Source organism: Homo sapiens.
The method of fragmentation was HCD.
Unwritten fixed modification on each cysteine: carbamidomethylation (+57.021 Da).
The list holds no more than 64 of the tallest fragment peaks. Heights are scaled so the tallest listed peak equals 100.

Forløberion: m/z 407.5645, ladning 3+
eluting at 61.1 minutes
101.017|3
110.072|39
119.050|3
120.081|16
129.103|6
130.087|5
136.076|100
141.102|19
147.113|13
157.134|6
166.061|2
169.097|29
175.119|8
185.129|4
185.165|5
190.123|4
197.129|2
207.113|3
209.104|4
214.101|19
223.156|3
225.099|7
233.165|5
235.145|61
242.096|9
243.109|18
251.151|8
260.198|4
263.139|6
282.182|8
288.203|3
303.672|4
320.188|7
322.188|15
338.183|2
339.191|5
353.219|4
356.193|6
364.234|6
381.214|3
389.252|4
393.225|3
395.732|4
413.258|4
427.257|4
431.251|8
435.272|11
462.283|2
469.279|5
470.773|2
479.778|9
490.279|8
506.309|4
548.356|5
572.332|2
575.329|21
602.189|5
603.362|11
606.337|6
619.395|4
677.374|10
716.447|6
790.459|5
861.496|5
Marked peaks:
ion	m/z
immonium Y	136.08
y4^2	235.15
immonium H	110.07
internal PA	169.10
internal PA-CO	141.10
y2	243.11
internal IAH	322.19
internal PAIAHL	603.36
internal IAHL	435.27
y6	677.37
y9^2	479.78
internal PAI	282.18
internal PAIAH	490.28
internal HL	251.15
y8^2	431.25
y2-H2O	225.10
y9^3	320.19
y5	606.34
internal HLI	364.23
b2	263.14
internal AI-CO	157.13
y3	356.19
y7	790.46
y8	861.50
y4	469.28
y6^2	339.19
y5^2	303.67
y7^2	395.73
internal PAIA	353.22
internal AH	209.10
internal AI	185.13
internal HL-CO	223.16
internal AIAH	393.23
y3-H2O	338.18
internal VP	197.13
y9-H2O^2	470.77
Matches:
1. YVPAIAHLIHS [near certain, 99%]
Molecular formula: C58H89N15O14
Calculated monoisotopic mass: 1219.6713 Da
Precursor error: +0.3 ppm
Protein: Probable serine carboxypeptidase CPVL (CPVL, Q9H3G5)
Position in protein: 209-219
Taxon: Homo sapiens